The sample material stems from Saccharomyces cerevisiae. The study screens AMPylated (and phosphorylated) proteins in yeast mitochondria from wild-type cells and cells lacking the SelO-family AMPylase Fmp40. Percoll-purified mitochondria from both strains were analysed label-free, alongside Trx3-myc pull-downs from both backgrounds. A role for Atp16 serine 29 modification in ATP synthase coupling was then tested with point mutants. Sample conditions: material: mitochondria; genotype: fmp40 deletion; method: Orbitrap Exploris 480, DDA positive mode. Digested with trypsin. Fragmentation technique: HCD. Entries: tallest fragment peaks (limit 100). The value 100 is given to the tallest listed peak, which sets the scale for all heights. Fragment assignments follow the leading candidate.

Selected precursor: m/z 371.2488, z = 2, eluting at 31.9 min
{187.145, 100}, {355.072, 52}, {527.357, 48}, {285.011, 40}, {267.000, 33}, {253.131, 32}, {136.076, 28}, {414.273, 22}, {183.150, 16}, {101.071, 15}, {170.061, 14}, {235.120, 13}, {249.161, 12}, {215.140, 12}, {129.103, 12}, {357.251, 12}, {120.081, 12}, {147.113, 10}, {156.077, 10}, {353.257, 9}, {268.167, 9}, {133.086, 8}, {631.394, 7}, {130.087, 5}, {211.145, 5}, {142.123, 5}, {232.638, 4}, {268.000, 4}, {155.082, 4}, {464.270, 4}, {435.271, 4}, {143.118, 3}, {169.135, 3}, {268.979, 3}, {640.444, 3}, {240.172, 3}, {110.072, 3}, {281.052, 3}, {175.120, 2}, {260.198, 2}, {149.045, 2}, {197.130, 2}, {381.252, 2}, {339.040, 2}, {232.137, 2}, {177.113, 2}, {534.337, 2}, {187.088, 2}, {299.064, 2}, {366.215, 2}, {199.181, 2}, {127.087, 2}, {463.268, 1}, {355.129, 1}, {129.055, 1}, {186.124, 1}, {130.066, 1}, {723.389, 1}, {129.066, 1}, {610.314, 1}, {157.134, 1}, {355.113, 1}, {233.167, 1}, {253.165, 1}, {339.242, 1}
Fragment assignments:
y1-H2O 129.10
y1-NH3 130.09
y1 147.11
a2 187.15
b2-H2O 197.13
b2 215.14
y2 260.20
int LGP 268.17
y3-H2O 339.24
y3 357.25
int ILGP 381.25
y4 414.27
y5 527.36
y6 640.44
Best candidate: TILGPIK, high
Mods: none
Chemical formula: C35H64N8O9
Theoretical neutral mass: 740.4796 Da
Error: +4.6 ppm
Cleavages seen: 6 of 6
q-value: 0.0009
Protein: Mitochondrial-processing peptidase subunit beta (MAS1, P10507)
Location: 179-185
Precursor neutral mass: 740.483 Da
Order taken from the database: none